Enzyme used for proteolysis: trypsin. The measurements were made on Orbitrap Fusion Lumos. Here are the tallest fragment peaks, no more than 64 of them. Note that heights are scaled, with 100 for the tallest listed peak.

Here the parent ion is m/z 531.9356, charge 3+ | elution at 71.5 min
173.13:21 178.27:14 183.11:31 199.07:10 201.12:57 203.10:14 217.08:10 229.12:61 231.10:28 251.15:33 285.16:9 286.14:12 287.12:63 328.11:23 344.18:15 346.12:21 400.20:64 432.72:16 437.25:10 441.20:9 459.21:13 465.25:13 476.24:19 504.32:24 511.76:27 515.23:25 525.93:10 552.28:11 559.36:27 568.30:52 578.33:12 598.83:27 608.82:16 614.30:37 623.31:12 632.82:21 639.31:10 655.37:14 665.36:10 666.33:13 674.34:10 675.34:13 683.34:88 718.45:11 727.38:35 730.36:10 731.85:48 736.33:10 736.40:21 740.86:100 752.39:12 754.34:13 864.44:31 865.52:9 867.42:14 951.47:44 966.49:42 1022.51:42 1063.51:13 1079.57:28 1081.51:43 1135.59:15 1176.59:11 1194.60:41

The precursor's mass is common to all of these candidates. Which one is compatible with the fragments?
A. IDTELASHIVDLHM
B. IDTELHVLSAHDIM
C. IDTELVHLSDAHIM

Result: A, IDTELASHIVDLHM.

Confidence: very strong
Assigned peaks: 199.07 is int(DT-H2O), 201.12 is a2, 203.10 is int(TE-CO), 217.08 is int(DT), 229.12 is b2, 231.10 is int(TE), 251.15 is int(HI), 287.12 is y2, 328.11 is int(DTE-H2O), 344.18 is int(TEL), 346.12 is int(DTE), 400.20 is y3, 432.72 is y7++, 437.25 is int(SHIV), 441.20 is b4-H2O, 459.21 is b4, 465.25 is int(HIVD), 476.24 is y8++, 511.76 is y9++, 515.23 is y4, 525.93 is p-H2O+++, 568.30 is y10++, 614.30 is y5, 632.82 is y11++, 674.34 is y12-H2O++, 683.34 is y12++, 727.38 is y6, 730.36 is b7, 731.85 is y13-H2O++, 740.86 is y13++, 864.44 is y7, 867.42 is b8, 951.47 is y8, 1022.51 is y9, 1079.57 is b10, 1135.59 is y10, 1176.59 is b11-H2O, 1194.60 is b11